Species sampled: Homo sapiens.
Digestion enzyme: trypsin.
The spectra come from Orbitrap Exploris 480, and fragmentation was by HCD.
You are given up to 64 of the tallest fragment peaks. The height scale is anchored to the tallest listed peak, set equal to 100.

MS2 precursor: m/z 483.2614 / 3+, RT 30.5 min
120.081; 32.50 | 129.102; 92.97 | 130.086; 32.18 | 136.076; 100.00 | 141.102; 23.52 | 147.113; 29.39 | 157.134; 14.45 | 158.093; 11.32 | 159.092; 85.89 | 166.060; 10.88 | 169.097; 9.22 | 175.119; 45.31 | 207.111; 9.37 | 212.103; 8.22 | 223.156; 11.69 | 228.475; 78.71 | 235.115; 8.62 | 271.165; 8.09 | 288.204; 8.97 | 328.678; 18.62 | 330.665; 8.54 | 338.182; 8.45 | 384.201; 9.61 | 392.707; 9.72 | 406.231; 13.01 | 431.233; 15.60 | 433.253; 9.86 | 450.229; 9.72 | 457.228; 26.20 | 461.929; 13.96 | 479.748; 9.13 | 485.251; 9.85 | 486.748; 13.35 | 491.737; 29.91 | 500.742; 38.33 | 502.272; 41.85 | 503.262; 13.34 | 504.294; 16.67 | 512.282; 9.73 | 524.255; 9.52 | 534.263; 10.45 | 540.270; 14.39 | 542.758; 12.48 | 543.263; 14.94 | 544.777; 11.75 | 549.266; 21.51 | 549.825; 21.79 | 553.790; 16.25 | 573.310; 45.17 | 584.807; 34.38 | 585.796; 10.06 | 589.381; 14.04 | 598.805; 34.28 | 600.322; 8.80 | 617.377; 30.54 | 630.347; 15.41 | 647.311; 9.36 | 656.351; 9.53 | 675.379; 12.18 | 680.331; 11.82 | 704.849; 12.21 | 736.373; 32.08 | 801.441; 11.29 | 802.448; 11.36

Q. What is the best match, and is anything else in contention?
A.
1) RYLAIHGM(+15.99)ETLK	99%

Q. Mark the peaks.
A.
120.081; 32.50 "?" | 129.102; 92.97 "y(1)-H2O" | 130.086; 32.18 "y(1)-NH3" | 136.076; 100.00 "imm. Y" | 141.102; 23.52 "?" | 147.113; 29.39 "y(1)" | 157.134; 14.45 "?" | 158.093; 11.32 "?" | 159.092; 85.89 "?" | 166.060; 10.88 "?" | 169.097; 9.22 "?" | 175.119; 45.31 "?" | 207.111; 9.37 "?" | 212.103; 8.22 "?" | 223.156; 11.69 "?" | 228.475; 78.71 "?" | 235.115; 8.62 "?" | 271.165; 8.09 "?" | 288.204; 8.97 "?" | 328.678; 18.62 "?" | 330.665; 8.54 "?" | 338.182; 8.45 "?" | 384.201; 9.61 "?" | 392.707; 9.72 "?" | 406.231; 13.01 "b(7)++" | 431.233; 15.60 "?" | 433.253; 9.86 "b(3)" | 450.229; 9.72 "?" | 457.228; 26.20 "?" | 461.929; 13.96 "precursor-CH4SO+++" | 479.748; 9.13 "b(8)++" | 485.251; 9.85 "?" | 486.748; 13.35 "?" | 491.737; 29.91 "?" | 500.742; 38.33 "?" | 502.272; 41.85 "?" | 503.262; 13.34 "?" | 504.294; 16.67 "b(4)" | 512.282; 9.73 "?" | 524.255; 9.52 "?" | 534.263; 10.45 "?" | 540.270; 14.39 "?" | 542.758; 12.48 "?" | 543.263; 14.94 "?" | 544.777; 11.75 "?" | 549.266; 21.51 "?" | 549.825; 21.79 "?" | 553.790; 16.25 "?" | 573.310; 45.17 "?" | 584.807; 34.38 "?" | 585.796; 10.06 "b(10)-H2O++" | 589.381; 14.04 "a(5)" | 598.805; 34.28 "?" | 600.322; 8.80 "?" | 617.377; 30.54 "b(5)" | 630.347; 15.41 "y(6)-CH4SO" | 647.311; 9.36 "?" | 656.351; 9.53 "?" | 675.379; 12.18 "?" | 680.331; 11.82 "?" | 704.849; 12.21 "?" | 736.373; 32.08 "?" | 801.441; 11.29 "?" | 802.448; 11.36 "?"
Likely co-fragmented peptide: RRLDDQESPVYAAQQR [z=4] - 175.119 is y(1), 431.233 is y(3), 502.272 is y(4), 573.310 is y(5), 736.373 is y(6)